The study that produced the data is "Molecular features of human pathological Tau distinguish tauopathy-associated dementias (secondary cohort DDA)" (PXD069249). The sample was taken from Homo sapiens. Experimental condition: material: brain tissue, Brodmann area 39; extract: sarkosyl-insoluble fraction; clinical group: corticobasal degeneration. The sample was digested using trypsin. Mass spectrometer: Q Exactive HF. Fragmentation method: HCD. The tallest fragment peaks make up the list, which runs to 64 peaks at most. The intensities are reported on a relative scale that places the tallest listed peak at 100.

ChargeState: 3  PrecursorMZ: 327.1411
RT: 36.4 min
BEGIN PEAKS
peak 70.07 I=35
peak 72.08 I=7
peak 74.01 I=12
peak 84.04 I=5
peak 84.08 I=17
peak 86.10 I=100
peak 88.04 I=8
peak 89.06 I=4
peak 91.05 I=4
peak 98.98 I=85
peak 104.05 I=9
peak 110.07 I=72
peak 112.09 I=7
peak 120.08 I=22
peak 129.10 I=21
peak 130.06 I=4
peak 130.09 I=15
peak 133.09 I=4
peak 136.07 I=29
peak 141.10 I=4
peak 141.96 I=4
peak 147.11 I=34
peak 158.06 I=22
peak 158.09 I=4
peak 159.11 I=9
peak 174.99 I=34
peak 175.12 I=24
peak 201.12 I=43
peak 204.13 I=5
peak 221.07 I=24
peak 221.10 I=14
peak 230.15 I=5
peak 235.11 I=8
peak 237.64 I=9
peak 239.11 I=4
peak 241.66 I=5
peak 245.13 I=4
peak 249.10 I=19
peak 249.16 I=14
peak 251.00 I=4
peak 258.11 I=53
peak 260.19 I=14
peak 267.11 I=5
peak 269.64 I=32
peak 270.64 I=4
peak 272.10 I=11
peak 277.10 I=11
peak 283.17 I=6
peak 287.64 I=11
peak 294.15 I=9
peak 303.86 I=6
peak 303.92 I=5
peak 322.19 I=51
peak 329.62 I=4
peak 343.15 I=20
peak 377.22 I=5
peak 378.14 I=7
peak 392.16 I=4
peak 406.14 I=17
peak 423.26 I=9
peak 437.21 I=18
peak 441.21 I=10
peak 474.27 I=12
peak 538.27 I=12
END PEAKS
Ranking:
1. M[Oxidation]FE[Dehydrated]HDFR: 90%
Mods: oxidation on M1 and dehydration on E3 | Elemental formula: C44H58N12O12S | Calculated monoisotopic mass: 978.4018 Da | Mass error: -0.3 ppm | Bonds covered: 5 of 6 | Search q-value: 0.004 | From protein: Versican core protein (VCAN, P13611) | Residues: 3232-3238 | Precursor neutral mass: 978.401 Da
Annotated peaks: 110.07 (Imm-H) | 322.19 (y2) | 175.12 (y1) | 120.08 (Imm-F) | 343.15 (y5²⁺) | 437.21 (y3) | 406.14 (b3) | 277.10 (b2-H2O) | 272.10 (b4²⁺) | 287.64 (y4²⁺) | 104.05 (Imm-M) | 88.04 (Imm-D) | 378.14 (a3) | 112.09 (Imm-R-NH3) | 267.11 (a2) | 158.09 (y1-NH3) | 329.62 (b5²⁺)